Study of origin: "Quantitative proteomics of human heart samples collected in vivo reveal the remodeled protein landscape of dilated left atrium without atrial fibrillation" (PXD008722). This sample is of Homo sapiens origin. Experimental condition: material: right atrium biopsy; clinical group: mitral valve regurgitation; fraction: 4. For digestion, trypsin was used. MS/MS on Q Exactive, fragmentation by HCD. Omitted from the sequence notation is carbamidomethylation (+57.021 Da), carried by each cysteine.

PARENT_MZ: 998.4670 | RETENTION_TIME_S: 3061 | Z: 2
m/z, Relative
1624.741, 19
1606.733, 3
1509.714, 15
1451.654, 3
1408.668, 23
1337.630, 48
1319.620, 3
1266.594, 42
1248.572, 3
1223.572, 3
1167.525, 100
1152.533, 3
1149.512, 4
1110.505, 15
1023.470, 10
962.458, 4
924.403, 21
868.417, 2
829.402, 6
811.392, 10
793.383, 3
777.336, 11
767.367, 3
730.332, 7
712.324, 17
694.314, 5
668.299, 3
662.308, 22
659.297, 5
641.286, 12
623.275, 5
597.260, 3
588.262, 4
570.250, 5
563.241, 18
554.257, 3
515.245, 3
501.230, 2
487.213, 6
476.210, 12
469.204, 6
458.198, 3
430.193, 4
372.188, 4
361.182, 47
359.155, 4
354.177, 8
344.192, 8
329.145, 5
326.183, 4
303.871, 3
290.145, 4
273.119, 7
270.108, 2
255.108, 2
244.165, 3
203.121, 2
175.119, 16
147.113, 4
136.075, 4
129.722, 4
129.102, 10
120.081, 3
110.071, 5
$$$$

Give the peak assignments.
175.119,y1 +R
290.145,y2 +D
361.182,y3 +A
476.210,y4 +N(+0.98)
563.241,y5 +S
662.308,y6 +V
777.336,y7 +D
924.403,y8 +F
1023.470,y9 +V
1110.505,y10 +S
1167.525,y11 +G
1266.594,y12 +V
1337.630,y13 +A
1408.668,y14 +A
1509.714,y15 +T
1624.741,y16 +D
273.119,b4
372.188,b5 +V
487.213,b6 +D
588.262,b7 +T
659.297,b8 +A
730.332,b9 +A
829.402,b10 +V
458.198,y4-H2O
1149.512,y11-H2O
1248.572,y12-H2O
1319.620,y13-H2O
1606.733,y16-H2O
255.108,b4-H2O
354.177,b5-H2O
469.204,b6-H2O
570.250,b7-H2O
641.286,b8-H2O
712.324,b9-H2O
811.392,b10-H2O
868.417,b11-H2O
344.192,a5
329.145,internal GGVD
359.155,internal DTAA
120.081,immonium F

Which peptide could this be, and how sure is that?
GTGGVDTAAVGSVFDVSN(+0.98)ADR (99%)

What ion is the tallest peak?
That peak, m/z 1167.525, is y11: the last 11 residues (GSVFDVSNADR), charge 1+.